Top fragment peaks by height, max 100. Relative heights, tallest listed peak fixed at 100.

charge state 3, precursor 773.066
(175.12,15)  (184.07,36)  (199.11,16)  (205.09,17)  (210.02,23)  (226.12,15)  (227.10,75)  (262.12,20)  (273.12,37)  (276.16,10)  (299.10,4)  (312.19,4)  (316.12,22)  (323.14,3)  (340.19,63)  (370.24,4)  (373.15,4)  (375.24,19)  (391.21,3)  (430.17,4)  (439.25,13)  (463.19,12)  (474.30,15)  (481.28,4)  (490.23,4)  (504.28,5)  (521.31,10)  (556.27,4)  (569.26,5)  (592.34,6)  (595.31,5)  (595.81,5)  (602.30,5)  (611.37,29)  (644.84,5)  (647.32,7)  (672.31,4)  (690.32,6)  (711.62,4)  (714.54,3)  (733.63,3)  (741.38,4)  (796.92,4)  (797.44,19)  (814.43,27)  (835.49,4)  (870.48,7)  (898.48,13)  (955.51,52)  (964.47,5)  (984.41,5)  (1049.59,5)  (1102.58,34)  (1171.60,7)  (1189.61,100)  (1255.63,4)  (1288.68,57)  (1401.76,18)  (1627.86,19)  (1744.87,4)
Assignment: [Carbamyl]-SGQFNLPEIVSFGTWHVVTR (0.80)
Annotated peaks:
y1: 175.12
internal PE-CO: 199.11
internal PE: 227.10
internal FN: 262.12
y2: 276.16
b3-NH3: 299.10
b3: 316.12
internal LPE: 340.19
y3: 375.24
internal PEIV: 439.25
b4: 463.19
y4: 474.30
y10++: 595.31
y10++ isotope: 595.81
y5: 611.37
y11++: 644.84
b6-H2O: 672.31
b6: 690.32
y6: 797.44
y14++: 814.43
y7: 898.48
y8: 955.51
y9: 1102.58
y10-H2O: 1171.60
y10: 1189.61
y11: 1288.68
y12: 1401.76
y14: 1627.86

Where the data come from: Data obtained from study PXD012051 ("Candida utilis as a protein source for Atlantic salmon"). In terms of species, the sample is from Salmo salar. The sample: material: blood plasma. Protease: trypsin. The instrument used was Q Exactive.